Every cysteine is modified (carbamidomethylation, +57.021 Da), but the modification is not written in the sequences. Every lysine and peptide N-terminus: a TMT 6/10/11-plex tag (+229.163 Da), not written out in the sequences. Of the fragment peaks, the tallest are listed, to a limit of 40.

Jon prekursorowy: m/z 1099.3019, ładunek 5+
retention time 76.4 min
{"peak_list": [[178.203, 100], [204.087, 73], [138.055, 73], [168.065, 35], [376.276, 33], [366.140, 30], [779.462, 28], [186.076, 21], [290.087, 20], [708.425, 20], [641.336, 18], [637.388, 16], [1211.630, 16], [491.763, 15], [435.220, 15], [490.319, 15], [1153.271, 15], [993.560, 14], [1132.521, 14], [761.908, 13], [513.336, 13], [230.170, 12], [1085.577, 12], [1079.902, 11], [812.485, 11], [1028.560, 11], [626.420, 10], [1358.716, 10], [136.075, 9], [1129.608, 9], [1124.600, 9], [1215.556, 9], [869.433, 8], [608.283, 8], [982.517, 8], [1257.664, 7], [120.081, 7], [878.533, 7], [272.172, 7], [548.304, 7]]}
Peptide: GDTHTQILEGLQFN(+2236.76)LTQTSEADIHK at M+1
Match confidence: 0.90
PTMs: an N-glycan of composition HexNAc4Hex5NeuGc2 on N14
Chemical formula: C220[13C]8H366N42[15N]2O110
Calculated mass: 5490.4607 Da
Bonds covered: 13 of 24
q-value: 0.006
Order not shown by the fragments: G1-Q6, E9-G10, L11-Q12, F13-L15, S19-E20, A21-D22
Fragment matches: imm. F at 120.081, HexNAc fragment oxonium at 138.055, HexNAc-2H2O oxonium at 168.065, HexNAc-H2O oxonium at 186.076, HexNAc oxonium at 204.087, cleaved tag at 230.170, NeuGc-H2O oxonium at 290.087, HexHexNAc oxonium at 366.140, y1 at 376.276, b6 2+ at 435.220, b7 2+ at 491.763, y2 at 513.336, b8 2+ at 548.304, y3 at 626.420, b10 2+ at 641.336, b12 2+ at 761.908, y5 at 812.485, b6 at 869.433, b7 at 982.517, y7 at 1028.560, Y0 3+ at 1085.577, y8 at 1129.608, Y1 3+ at 1153.271, y9 at 1257.664, y10 at 1358.716

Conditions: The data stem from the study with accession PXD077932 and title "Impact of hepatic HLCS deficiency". The specimen is from Mus musculus. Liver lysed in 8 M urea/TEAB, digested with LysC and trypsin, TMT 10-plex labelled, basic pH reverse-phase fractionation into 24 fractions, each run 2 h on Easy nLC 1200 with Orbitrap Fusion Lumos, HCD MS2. Conditions of this sample: run type: fraction series; material: liver; genotype: Hlcs floxed; time: 24 h fasted; tmt mix: eGFP-injected control and iCre-injected Hlcs liver knockout; fraction: 1. The peptides result from digestion with trypsin. MS2 spectra: HCD, acquired on Orbitrap Fusion Lumos.